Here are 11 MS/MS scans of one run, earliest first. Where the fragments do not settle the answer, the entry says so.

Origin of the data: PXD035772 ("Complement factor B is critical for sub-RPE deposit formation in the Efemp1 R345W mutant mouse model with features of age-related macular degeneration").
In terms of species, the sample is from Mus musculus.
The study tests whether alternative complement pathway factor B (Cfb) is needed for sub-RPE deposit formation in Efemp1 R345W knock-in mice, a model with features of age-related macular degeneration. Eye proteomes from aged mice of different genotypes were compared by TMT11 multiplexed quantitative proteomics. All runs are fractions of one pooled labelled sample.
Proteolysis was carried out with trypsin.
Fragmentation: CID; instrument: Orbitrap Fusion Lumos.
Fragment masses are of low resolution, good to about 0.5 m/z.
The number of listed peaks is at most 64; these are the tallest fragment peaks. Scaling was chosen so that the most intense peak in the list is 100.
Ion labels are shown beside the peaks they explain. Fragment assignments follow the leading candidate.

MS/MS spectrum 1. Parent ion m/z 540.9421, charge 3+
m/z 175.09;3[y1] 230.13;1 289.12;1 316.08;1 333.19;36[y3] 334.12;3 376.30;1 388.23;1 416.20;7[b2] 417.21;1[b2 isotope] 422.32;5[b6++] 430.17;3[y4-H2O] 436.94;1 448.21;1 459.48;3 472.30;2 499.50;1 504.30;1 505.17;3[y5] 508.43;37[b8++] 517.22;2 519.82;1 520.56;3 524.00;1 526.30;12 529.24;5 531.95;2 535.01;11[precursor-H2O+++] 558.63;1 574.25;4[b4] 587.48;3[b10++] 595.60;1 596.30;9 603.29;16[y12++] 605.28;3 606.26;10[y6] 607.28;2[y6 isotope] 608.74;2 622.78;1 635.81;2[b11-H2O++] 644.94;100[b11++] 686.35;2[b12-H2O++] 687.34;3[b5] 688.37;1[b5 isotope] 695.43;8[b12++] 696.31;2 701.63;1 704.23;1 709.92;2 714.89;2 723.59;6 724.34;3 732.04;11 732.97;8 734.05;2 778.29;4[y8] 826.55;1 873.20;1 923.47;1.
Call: [TMT6plex]-GETGLRGDTGN[Deamidated]TGR
Probability correct: 0.99
Also possible: -

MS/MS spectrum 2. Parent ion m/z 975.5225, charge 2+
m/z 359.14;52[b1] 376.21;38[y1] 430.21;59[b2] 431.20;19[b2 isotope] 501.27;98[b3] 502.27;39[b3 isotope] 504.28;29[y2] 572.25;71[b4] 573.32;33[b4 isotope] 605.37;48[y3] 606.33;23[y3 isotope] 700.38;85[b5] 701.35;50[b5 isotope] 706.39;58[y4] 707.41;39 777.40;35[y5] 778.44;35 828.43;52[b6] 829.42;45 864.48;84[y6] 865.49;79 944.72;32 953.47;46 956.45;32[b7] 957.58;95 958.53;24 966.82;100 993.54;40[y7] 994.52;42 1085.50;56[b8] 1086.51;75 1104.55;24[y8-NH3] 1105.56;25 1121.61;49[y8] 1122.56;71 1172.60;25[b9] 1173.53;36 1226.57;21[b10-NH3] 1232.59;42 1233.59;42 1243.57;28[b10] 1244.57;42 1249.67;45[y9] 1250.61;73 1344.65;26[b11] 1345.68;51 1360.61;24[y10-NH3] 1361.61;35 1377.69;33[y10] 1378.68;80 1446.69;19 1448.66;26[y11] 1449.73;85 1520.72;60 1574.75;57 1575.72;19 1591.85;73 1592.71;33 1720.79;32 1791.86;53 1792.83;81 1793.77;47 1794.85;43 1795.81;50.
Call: [TMT6plex]-EAAAQQQESATTQK[TMT6plex] via the M+1 peak
Probability correct: 0.99
Also possible: -

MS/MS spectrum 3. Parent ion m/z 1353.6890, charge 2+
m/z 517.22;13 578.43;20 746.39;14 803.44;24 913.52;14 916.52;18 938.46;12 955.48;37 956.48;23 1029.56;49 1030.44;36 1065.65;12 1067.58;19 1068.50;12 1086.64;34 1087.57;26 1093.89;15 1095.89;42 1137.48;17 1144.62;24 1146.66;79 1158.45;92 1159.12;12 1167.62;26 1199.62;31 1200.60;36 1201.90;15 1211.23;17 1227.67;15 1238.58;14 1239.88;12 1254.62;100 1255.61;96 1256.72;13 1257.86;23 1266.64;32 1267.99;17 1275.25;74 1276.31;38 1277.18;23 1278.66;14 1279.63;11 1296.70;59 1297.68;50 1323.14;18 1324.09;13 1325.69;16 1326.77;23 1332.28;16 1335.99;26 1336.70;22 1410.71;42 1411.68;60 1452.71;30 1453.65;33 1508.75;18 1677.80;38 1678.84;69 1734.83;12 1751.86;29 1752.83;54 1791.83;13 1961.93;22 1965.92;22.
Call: unknown

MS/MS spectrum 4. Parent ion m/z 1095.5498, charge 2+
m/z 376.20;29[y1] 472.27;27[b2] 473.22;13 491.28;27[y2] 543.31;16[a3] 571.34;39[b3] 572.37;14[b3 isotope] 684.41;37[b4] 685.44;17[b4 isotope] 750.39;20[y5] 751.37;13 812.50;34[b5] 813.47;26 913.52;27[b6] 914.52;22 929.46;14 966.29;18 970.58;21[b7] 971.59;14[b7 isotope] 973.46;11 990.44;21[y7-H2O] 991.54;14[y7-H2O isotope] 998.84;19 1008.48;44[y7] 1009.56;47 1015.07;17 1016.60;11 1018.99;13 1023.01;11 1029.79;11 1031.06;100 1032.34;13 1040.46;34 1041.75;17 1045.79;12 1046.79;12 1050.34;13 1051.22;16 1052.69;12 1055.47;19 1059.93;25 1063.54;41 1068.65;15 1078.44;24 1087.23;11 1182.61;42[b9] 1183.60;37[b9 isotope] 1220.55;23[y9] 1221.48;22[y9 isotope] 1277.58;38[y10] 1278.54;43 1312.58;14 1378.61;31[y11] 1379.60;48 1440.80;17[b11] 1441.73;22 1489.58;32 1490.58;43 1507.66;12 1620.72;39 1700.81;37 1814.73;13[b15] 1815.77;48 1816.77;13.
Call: [TMT6plex]-NQVIQTGPDEEGSDDK[TMT6plex]
Probability correct: 0.99
Also possible: -

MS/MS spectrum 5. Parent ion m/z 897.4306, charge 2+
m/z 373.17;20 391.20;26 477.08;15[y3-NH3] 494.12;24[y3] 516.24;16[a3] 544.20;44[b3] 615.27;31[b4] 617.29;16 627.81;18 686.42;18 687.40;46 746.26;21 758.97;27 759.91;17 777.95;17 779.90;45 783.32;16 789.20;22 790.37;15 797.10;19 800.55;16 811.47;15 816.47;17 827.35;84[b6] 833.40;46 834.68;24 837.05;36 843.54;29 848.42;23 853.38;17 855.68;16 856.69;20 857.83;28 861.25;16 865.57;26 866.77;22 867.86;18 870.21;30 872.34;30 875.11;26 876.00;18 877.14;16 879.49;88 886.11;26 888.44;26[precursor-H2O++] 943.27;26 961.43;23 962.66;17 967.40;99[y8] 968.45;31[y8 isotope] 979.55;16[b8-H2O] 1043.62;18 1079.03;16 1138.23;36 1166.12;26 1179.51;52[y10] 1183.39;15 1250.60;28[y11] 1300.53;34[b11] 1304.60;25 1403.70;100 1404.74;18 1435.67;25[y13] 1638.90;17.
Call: [TMT6plex]-EGQAPDLGTSDW[Dioxidation]TR
Probability correct: 0.40
Also possible: -

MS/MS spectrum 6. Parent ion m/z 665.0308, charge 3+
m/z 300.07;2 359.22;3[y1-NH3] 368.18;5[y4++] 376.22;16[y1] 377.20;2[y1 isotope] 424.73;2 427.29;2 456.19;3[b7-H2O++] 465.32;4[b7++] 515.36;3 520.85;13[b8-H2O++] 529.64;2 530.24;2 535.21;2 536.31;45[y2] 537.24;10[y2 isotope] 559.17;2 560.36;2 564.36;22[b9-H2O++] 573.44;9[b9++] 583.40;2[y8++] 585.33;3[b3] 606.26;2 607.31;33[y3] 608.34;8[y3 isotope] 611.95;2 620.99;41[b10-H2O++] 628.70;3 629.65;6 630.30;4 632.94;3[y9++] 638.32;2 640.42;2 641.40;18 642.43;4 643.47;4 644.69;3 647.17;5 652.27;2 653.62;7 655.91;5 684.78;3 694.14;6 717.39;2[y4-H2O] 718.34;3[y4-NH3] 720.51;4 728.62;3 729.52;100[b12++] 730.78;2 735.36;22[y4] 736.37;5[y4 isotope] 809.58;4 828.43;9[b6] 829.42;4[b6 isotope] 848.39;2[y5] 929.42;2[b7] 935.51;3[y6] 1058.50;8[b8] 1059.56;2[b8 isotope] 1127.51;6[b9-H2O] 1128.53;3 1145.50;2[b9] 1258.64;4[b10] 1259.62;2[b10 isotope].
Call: [TMT6plex]-NQIGSVTESLQAC[Carbamidomethyl]K[TMT6plex]
Probability correct: 0.55
Also possible: [TMT6plex]-NQIGSVTESIQAC[Carbamidomethyl]K[TMT6plex] [0.45]
Mass alone cannot separate the I and L versions.

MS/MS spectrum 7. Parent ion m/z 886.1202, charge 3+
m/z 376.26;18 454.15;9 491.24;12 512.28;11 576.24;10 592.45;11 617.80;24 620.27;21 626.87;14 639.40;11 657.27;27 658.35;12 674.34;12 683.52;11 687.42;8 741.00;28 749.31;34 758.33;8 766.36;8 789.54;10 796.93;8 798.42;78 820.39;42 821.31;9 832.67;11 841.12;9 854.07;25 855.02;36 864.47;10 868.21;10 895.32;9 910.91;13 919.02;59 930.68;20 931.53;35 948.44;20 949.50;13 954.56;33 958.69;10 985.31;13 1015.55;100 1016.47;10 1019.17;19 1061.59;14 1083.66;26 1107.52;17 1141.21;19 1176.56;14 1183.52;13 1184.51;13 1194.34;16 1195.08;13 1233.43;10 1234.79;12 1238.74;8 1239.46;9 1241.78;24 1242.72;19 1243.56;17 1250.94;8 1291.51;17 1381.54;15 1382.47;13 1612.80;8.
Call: not identified

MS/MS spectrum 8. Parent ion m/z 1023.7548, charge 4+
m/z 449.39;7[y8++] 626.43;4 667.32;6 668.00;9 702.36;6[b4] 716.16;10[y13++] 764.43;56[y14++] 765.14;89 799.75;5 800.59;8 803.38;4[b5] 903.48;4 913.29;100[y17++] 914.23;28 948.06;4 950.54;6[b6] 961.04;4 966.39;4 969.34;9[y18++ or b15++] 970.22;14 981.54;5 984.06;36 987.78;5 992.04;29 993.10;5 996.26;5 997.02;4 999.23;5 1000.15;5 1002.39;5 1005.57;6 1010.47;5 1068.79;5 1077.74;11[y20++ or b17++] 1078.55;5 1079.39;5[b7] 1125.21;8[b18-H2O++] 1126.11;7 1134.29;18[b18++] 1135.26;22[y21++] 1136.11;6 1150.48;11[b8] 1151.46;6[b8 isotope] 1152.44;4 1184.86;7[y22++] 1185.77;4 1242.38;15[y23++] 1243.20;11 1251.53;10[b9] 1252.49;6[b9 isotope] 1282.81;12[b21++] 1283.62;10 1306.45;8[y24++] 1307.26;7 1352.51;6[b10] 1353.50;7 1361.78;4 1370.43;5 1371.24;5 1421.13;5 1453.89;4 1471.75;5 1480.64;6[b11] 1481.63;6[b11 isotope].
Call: [TMT6plex]-QNTETM[Oxidation]EATTQQDVDTDLPEAPPPPLEPAVMARPR via the M+1 peak
Probability correct: 0.95
Also possible: -

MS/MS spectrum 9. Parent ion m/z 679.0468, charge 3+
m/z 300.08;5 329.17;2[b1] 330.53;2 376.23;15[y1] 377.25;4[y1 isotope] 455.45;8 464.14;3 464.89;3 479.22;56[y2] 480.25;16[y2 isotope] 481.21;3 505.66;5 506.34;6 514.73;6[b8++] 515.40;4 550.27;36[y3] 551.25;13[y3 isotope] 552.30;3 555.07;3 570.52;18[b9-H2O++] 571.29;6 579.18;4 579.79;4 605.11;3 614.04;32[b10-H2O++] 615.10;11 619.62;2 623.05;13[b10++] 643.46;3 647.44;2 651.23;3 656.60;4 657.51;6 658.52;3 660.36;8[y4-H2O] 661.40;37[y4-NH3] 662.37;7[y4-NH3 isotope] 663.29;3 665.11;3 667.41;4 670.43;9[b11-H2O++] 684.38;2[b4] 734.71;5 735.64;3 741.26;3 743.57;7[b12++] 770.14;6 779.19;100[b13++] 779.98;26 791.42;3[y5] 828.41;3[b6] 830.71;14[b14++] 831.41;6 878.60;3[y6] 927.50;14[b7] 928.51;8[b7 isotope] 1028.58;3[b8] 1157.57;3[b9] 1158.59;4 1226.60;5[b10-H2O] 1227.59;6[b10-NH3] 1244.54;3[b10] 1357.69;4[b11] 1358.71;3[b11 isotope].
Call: [TMT6plex]-VNQIGSVTESLQACK[TMT6plex]
Probability correct: 0.55
Also possible: [TMT6plex]-VNQIGSVTESIQACK[TMT6plex] [0.45]
Mass alone cannot separate the I and L versions.

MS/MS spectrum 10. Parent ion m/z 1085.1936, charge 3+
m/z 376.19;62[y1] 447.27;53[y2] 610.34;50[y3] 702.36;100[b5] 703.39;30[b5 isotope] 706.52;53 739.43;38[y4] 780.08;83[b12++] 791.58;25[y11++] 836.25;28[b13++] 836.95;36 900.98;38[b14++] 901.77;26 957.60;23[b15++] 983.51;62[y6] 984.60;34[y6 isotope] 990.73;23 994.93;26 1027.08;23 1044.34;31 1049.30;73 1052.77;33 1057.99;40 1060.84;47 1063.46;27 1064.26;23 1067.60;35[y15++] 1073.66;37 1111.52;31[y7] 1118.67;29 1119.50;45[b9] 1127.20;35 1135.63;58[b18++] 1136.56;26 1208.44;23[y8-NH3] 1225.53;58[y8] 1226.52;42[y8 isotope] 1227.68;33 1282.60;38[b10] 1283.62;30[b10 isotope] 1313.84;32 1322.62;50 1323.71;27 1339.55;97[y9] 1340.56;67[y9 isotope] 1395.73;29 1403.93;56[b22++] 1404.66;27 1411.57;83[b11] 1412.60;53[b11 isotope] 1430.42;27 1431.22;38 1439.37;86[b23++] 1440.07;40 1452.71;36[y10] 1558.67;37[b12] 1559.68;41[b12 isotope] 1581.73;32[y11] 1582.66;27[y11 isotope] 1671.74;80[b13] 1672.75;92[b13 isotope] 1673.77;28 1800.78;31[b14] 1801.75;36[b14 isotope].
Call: [TMT6plex]-NASTVSSNEYEFIELNNQDEEYAK[TMT6plex] via the M+1 peak
Probability correct: 0.98
Also possible: -

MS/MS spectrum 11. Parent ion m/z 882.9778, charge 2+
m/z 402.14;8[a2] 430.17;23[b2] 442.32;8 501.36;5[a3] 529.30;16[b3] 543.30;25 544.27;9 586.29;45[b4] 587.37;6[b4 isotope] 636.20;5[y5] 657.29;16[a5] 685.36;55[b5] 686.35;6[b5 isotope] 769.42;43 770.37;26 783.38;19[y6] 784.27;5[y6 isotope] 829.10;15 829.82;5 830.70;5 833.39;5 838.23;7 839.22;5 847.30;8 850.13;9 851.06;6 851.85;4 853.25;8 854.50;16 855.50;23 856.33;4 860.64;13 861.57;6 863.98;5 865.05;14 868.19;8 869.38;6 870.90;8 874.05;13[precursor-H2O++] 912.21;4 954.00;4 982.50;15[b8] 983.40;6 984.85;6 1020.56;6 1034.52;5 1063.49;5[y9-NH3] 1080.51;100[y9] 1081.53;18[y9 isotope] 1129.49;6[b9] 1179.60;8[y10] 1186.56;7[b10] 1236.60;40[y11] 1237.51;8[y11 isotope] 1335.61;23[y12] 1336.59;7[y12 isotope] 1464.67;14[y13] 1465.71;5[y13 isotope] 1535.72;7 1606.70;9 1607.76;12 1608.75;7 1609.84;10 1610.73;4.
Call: [TMT6plex]-AEVGVPAEFGIW[Trp->Kynurenin]TR
Probability correct: 0.85
Also possible: -